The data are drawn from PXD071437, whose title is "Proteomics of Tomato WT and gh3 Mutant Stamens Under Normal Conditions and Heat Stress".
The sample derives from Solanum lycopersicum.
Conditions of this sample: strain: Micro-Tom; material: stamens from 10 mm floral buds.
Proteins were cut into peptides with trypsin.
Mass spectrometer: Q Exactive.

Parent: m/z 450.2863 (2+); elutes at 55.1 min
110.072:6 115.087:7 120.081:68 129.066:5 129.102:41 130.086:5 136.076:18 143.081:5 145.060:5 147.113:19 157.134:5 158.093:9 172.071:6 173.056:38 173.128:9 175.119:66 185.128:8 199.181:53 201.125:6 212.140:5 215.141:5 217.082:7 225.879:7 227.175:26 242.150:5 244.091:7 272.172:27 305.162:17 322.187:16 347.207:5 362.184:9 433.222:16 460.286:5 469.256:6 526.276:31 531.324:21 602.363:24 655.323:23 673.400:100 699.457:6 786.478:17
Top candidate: LLAAALTAR [99%]
Mods: none | Elemental formula: C40H74N12O11 | Calculated monoisotopic mass: 898.5600 Da | Precursor error: -2.2 ppm | Cleavages seen: 7 of 8 | Taxon: Solanum lycopersicum | Observed mass: 898.558 Da | Residues whose order the peaks leave open: T7-A8
Fragment ions: 115.09 is internal AA-CO; 143.08 is internal AA; 157.13 is internal LA-CO; 158.09 is y1-NH3; 175.12 is y1; 185.13 is internal LA; 199.18 is a2; 215.14 is internal LT; 227.18 is b2; 347.21 is y3; 460.29 is y4; 531.32 is y5; 602.36 is y6; 673.40 is y7; 786.48 is y8
Probable second peptide in the scan: DGAEGFFR (2+), giving 173.06 is b2; 244.09 is b3; 322.19 is y2; 469.26 is y3; 526.28 is y4; 655.32 is y5